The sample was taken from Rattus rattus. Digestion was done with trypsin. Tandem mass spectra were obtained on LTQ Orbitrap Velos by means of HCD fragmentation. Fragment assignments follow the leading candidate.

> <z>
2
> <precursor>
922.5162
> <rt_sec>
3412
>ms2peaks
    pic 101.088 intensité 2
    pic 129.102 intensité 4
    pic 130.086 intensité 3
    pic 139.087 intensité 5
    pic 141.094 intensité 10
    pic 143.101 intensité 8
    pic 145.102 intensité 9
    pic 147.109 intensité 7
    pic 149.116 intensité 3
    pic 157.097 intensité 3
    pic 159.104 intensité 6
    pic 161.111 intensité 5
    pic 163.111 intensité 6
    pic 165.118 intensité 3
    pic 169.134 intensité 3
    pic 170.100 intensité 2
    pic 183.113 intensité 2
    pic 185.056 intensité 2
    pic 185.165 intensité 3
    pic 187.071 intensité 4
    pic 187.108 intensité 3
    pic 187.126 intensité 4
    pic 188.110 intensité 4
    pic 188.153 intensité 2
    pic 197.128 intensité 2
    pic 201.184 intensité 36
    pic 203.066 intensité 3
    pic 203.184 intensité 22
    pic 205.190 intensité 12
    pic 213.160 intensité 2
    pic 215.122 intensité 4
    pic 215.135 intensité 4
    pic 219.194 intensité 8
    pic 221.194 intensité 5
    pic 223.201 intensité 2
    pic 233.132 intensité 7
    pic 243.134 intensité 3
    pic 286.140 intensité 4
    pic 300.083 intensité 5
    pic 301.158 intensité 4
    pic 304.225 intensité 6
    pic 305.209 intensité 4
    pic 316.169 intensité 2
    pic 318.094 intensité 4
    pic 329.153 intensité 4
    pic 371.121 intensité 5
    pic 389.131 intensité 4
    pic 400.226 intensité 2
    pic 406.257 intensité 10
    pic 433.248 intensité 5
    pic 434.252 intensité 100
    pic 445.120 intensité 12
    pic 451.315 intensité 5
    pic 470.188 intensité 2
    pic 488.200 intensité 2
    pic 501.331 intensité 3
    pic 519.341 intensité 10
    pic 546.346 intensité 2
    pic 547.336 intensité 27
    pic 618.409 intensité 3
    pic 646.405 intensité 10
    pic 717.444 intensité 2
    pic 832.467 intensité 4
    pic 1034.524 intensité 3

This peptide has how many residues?
The peptide is 11 residues long.

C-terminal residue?
It is lysine (K).

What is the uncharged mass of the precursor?
The value is 1843.018 Da, the product of (m/z − 1.00728) and 2.

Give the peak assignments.
451.32 [y1 +K(itraq8)], 434.25 [b1 +(itraq8)-E], 547.34 [b2 +I], 646.41 [b3 +V], 717.44 [b4 +A], 832.47 [b5 +D], 1034.52 [b7 +SD], 406.26 [a1], 519.34 [a2], 618.41 [a3], 286.14 [internal VAD], 300.08 [internal DSD-H2O], 318.09 [internal DSD], 389.13 [internal ADSD], 305.21 [tag ion]

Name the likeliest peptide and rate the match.
1. (itraq8)-EIVADSDVM(ox)LK(itraq8): 99%